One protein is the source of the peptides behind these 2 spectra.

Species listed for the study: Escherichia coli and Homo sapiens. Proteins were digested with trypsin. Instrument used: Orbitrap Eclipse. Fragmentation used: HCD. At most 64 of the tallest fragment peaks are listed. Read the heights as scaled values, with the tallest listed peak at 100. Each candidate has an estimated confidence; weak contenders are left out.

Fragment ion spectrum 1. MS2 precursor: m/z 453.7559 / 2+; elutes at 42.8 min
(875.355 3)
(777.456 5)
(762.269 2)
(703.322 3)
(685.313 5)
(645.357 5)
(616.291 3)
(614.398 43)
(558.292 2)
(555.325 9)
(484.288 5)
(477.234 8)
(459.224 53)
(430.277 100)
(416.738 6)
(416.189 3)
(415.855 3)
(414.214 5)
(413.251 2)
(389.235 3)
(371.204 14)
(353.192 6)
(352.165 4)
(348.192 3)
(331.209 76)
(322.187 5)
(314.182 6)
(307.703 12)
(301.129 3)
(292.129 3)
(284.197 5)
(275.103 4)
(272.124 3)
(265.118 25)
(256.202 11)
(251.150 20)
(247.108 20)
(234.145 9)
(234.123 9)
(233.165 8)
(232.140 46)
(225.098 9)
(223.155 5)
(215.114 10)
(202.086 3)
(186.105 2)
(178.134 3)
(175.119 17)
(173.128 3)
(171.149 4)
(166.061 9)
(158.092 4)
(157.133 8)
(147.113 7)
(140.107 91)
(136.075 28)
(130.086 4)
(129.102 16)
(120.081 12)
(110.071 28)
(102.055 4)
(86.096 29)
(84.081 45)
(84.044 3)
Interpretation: EYK[Propionyl]VVGR
Assignment confidence: strong
Interpreted peaks:
84.044,imm E-H2O
102.055,a1+
136.075,imm Y
158.092,y1-NH3+
175.119,y1+
215.114,y2-NH3+
232.140,y2+
256.202,int(K[Propionyl]V-CO)
265.118,a2+
275.103,b2-H2O+
284.197,int(K[Propionyl]V)
307.703,y5++
314.182,y3-NH3+
331.209,y3+
348.192,int(YK[Propionyl])
389.235,y6++
413.251,y4-NH3+
430.277,y4+
459.224,b3-H2O+
477.234,b3+
558.292,b4-H2O+
614.398,y5+
777.456,y6+

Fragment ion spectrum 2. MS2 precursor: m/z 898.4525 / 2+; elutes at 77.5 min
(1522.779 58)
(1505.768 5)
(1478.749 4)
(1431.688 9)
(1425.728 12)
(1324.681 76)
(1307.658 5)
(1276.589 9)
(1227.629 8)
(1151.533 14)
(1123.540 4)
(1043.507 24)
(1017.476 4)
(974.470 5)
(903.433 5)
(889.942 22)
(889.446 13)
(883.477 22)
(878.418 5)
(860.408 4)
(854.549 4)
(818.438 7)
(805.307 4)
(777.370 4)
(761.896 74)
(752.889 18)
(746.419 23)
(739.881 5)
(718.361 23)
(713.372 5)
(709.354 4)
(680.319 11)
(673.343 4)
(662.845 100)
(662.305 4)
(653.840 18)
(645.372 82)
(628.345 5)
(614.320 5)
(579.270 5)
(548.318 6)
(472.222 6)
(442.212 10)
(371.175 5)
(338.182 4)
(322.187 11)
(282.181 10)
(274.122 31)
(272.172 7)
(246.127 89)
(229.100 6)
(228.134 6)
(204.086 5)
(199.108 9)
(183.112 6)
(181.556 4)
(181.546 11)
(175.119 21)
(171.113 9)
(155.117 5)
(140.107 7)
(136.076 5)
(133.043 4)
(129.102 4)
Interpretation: C[Carbamidomethyl]LPTPK[Propionyl]C[Carbamidomethyl]HTPPLYR
Assignment confidence: strong
Interpreted peaks:
133.043,a1+
136.076,imm Y
171.113,int(PT-CO)
175.119,y1+
199.108,int(PT)
246.127,a2+
274.122,b2+
282.181,int(PK[Propionyl])
338.182,y2+
371.175,b3+
442.212,int(PK[Propionyl]C[Carbamidomethyl])
472.222,b4+
548.318,y4+
579.270,int(PK[Propionyl]C[Carbamidomethyl]H)
614.320,y9++
628.345,y5-NH3+
645.372,y5+
653.840,y10-H2O++
662.845,y10++
680.319,int(PK[Propionyl]C[Carbamidomethyl]HT)
713.372,y11++
746.419,y6+
752.889,y12-H2O++
761.896,y12++
777.370,int(PTPK[Propionyl]C[Carbamidomethyl]H)
818.438,y13++
883.477,y7+
889.446,precursor-H2O++
889.942,precursor-NH3++
1043.507,y8+
1123.540,a9+
1151.533,b9+
1227.629,y9+
1307.658,y10-NH3+
1324.681,y10+
1425.728,y11+
1505.768,y12-NH3+
1522.779,y12+

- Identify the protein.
  Large ribosomal subunit protein eL20 (RPL18A, Q02543, Homo sapiens).

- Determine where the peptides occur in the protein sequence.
  EYKVVGR (9-15), CLPTPKCHTPPLYR (16-29).

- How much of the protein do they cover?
  Coverage by residue: 21 of 176 (12%).